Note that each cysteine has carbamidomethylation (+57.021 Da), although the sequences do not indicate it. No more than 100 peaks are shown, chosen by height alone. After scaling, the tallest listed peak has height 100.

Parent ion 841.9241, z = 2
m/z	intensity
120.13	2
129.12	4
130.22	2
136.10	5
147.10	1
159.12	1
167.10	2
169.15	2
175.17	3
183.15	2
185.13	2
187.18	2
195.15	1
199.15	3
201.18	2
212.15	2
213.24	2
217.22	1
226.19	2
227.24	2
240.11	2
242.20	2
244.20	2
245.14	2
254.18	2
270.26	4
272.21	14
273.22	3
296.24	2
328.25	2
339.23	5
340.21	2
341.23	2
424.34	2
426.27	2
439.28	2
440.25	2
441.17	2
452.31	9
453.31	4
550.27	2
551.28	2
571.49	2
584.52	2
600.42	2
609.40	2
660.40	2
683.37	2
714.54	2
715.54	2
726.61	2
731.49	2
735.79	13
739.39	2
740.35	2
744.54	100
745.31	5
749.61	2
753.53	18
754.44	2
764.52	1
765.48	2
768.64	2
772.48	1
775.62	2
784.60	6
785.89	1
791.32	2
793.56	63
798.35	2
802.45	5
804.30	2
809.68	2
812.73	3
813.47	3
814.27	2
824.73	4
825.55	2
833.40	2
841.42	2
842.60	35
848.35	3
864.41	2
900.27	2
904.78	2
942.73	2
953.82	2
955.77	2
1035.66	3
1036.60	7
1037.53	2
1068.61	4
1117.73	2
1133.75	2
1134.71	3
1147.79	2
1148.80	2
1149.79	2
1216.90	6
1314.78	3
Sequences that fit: no reliable match
Measured neutral mass: 1681.834 Da

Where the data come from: The sample was prepared from Homo sapiens. Conditions of this sample: material: formalin-fixed paraffin-embedded brain tissue; clinical group: glioblastoma multiforme. MS/MS acquired on Orbitrap Fusion Lumos. Expect fragment mass errors of up to 0.5 m/z.